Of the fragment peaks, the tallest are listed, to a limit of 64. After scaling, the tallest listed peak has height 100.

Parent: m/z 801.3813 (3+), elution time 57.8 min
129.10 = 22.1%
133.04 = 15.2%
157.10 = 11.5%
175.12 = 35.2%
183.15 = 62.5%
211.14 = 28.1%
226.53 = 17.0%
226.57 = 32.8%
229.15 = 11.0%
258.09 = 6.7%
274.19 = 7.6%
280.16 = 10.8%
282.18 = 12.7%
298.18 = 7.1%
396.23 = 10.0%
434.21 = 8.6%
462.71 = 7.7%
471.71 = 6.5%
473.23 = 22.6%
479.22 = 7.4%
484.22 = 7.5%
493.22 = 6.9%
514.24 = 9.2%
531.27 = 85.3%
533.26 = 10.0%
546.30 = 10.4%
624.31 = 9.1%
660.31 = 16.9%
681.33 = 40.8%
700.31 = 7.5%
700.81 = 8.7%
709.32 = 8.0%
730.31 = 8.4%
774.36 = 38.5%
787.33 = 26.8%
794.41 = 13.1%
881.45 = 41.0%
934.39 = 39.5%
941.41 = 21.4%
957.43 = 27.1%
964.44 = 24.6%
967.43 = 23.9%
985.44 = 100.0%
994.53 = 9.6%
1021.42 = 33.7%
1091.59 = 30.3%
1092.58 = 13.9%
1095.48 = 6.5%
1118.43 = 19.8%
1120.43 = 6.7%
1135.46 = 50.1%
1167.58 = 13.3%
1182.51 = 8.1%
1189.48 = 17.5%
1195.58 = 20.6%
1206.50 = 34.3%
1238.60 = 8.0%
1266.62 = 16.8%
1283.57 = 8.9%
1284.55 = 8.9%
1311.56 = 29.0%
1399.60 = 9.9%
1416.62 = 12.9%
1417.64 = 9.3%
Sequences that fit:
1) IYREETGDMSEPISIGGGTYAR - very strong
Modifications: none; Precursor mass error: +0.0 ppm; Matched intensity: 30%; Source protein: Dipeptidase PepV (CBS1_03645, A0ABX5QR39); Position in protein: 394-415; Organism: Fervidobacterium changbaicum; Precursor neutral mass: 2401.122 Da
Fragment matches:
175.12 y1
280.16 internal PIS-H2O
298.18 internal PIS
546.30 y11^2
624.31 y6
681.33 y7
794.41 y8
881.45 y9
964.44 b8
985.44 y19^2
994.53 y10
1091.59 y11
1095.48 b9
1182.51 b10
1283.57 a11
1311.56 b11

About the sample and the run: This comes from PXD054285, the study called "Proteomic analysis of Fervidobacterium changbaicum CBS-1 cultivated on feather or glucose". Derived from Fervidobacterium changbaicum. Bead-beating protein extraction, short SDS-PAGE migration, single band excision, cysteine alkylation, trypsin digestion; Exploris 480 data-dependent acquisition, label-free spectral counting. Recorded for this sample: strain: CBS-1; genome: CP026721. Proteins were digested with trypsin. Instrument used: Orbitrap Exploris 480.